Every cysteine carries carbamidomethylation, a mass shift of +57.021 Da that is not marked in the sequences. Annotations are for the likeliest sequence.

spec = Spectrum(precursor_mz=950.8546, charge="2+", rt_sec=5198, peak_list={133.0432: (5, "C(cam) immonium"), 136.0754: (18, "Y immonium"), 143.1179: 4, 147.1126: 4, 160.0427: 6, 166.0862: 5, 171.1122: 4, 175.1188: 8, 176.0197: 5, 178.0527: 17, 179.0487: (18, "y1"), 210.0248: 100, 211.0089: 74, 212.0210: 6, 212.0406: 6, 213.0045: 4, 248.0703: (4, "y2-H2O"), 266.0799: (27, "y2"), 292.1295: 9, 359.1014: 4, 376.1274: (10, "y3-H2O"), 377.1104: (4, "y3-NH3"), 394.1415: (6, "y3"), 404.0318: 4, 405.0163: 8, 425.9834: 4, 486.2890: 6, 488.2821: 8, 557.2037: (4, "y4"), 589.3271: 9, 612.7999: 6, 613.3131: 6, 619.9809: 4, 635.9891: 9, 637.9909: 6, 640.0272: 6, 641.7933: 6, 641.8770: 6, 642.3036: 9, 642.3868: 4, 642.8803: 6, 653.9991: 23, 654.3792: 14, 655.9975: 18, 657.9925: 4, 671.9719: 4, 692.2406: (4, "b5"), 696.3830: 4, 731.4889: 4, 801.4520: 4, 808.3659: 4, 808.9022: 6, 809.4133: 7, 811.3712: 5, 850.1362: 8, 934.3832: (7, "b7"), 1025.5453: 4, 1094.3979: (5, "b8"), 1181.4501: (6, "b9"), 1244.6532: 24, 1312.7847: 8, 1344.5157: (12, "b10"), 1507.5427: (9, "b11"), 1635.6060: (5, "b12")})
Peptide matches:
#1 KCQCDELCSYYQSC [99%]
Backbone bonds with an ion: 8 of 13; Source protein: Vitronectin (VTN, P04004); Species: Homo sapiens; Neutral mass: 1899.695 Da

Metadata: Species listed for the study: Homo sapiens and Mus musculus. The protease here was trypsin. Recorded on Q Exactive.